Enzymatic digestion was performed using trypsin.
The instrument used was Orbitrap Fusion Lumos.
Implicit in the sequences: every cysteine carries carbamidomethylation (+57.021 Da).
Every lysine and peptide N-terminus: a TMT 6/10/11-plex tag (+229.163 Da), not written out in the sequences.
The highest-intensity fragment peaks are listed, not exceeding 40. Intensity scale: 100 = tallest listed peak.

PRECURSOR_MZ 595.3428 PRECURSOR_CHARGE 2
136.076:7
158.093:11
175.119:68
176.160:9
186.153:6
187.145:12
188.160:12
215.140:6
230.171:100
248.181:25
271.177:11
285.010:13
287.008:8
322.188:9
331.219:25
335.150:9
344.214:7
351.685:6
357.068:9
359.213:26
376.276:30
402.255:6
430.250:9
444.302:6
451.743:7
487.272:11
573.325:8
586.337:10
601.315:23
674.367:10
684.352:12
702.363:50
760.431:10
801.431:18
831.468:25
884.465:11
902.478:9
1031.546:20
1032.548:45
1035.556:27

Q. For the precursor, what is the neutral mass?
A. Take the m/z, subtract 1.00728, multiply what remains by 2, and you get 1188.671 Da.

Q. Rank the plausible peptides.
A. EAGNTVTLR (confidence 0.99)

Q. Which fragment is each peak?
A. [(230.171, "intact tag"), (175.119, "y1"), (702.363, "b5"), (359.213, "b1"), (831.468, "y8"), (331.219, "a1"), (601.315, "b4"), (801.431, "b6"), (684.352, "b5-H2O"), (187.145, "int. TL-CO"), (158.093, "y1-NH3"), (487.272, "b3"), (271.177, "y2-NH3"), (884.465, "b7-H2O"), (586.337, "prec-H2O(2+)"), (674.367, "a5"), (760.431, "y7"), (902.478, "b7"), (430.250, "b2"), (215.140, "int. TL"), (402.255, "a2")]

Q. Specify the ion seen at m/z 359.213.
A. m/z 359.213 is identified as b1, representing the first residue (E), charge 1+.